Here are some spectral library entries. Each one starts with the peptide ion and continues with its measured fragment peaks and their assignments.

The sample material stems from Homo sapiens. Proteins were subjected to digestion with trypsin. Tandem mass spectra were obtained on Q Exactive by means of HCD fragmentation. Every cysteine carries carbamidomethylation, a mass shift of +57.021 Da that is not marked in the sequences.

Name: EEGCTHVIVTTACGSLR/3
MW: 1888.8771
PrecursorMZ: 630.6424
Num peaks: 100
130.09 8
130.11 6
133.04 9 imm(C(cam))
136.08 15
145.10 6
147.11 16
157.14 9
167.08 5
173.09 6
173.13 6
175.12 28 y_1+
183.11 7
185.09 9
185.13 6
195.08 6
201.13 9
202.08 5
213.09 6
222.13 7
231.10 16 a_2+
239.15 31
240.14 29
241.09 14 b_2-H2O+
244.17 9
259.10 7 b_2+
276.13 10
289.12 5
296.65 10 y_5++
335.22 8
353.22 11
370.25 7
384.17 6
415.21 8
432.26 42 y_4+
433.23 14
440.71 9
462.21 5
467.26 6
468.26 15
527.25 6
547.25 15
553.34 4
555.24 11
565.82 9
567.38 14
574.30 9
575.28 5 y_5-NH3+
581.34 10
587.29 6
592.29 71 y_5+
596.29 7
609.32 6
612.33 13
612.62 5
620.32 8
620.85 66
621.34 100
622.33 17
648.32 5
660.34 25
661.34 29
663.33 59 y_6+
668.30 7
696.24 20 b_6-H2O+
697.27 6
700.37 29
714.26 5 b_6+
764.38 48 y_7+
767.35 10
773.43 16
774.43 27
775.42 10
787.42 10
795.32 44 b_7-H2O+
797.34 6
799.43 9
813.34 12 b_7+
816.41 12 y_15++
829.41 9
847.42 5 y_8-H2O+
865.43 54 y_8+
872.45 5
886.48 6
888.46 20
889.46 46
908.40 52 b_8-H2O+
910.42 9
926.42 14 b_8+
927.45 8
964.49 25 y_9+
984.48 7
1001.55 17
1002.54 71
1007.48 21 b_9-H2O+
1025.47 7 b_9+
1077.58 20 y_10+
1090.52 8
1091.50 5
1108.51 5 b_10-H2O+
1176.64 5 y_11+
Estimated confidence: confident, 99%

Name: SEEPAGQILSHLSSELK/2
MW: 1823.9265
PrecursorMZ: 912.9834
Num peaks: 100
129.10 56 y_1-H2O+
130.09 23 y_1-NH3+
147.11 41 y_1+
175.12 11
186.13 19
189.09 14 a_2+
204.14 100
216.10 17
217.08 38 b_2+
223.16 17
231.13 50
251.15 32
260.20 19 y_2+
266.16 26
303.21 57
308.17 13
329.19 13
346.13 12 b_3+
354.18 18 internal-PAGQ
361.24 16
379.25 30
380.20 12
416.30 21
434.24 24
439.22 12
466.26 11
467.27 13
479.27 18
484.30 11
524.29 12
547.33 24
552.30 26
563.31 19 y_5+
594.35 20
651.37 24
660.43 18
665.37 12
676.39 12 y_6+
707.43 31
720.35 15
740.42 99 y_14++
740.91 61
764.45 19
765.44 11
774.45 15
776.42 13
784.36 11
789.39 11
794.47 18
795.93 14 y_15-H2O++
796.44 21 y_7-NH3+
797.48 19
798.46 13
804.92 13 y_15++
813.43 19 y_7+
818.88 11
819.39 16
828.39 12
854.50 77
865.49 11
875.47 14
886.46 15
893.53 29
895.57 18
896.55 27
900.49 33 y_8+
901.48 16
903.95 15
921.53 17
964.57 22
965.54 16
967.58 49
969.56 12
975.47 14
1013.58 36 y_9+
1014.54 23
1015.00 12
1038.00 11
1038.51 16
1076.53 12
1079.55 11
1080.63 12
1081.62 14
1093.58 16
1094.63 20
1095.05 16
1126.65 28 y_10+
1127.62 15
1143.63 21
1160.56 28
1167.72 21
1168.70 18
1208.60 13
1217.14 17
1311.73 22 y_12+
1312.71 14
1336.64 15
1382.74 12 y_13+
1479.80 27 y_14+
1642.81 11
Estimated confidence: confident, 99%